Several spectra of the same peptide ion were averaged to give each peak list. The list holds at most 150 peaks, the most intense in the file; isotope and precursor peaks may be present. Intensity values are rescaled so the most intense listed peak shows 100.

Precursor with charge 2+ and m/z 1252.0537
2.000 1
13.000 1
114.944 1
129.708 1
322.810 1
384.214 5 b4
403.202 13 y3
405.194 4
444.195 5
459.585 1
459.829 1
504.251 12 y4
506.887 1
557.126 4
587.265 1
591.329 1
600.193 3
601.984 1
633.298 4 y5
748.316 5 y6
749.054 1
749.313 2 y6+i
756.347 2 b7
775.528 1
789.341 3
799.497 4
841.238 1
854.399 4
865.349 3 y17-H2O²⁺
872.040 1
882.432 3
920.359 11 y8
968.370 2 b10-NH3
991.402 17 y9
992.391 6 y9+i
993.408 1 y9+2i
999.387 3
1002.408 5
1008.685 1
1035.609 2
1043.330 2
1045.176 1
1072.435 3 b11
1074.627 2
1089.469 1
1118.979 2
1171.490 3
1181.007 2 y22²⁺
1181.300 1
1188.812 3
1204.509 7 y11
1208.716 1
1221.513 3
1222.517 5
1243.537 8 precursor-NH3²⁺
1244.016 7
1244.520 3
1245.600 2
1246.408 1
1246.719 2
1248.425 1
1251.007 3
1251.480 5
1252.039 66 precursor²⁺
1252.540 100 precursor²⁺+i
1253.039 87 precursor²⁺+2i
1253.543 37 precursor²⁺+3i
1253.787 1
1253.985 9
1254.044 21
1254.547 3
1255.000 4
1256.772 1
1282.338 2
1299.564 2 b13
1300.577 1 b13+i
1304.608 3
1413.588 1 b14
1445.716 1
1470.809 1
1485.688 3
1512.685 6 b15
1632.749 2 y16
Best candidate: AAQLEENDGGSQVNVAGDDETPMR 99%
Molecular formula: C99H159N31O43S
Backbone bonds with an ion: 13 of 23
Residues the ladder does not order: Q3-L4, E5-N7, G9-S11, Q12-V13, G17-D18, P22-R24

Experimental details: Organism: Zea mays. Tandem mass spectra were obtained by CID.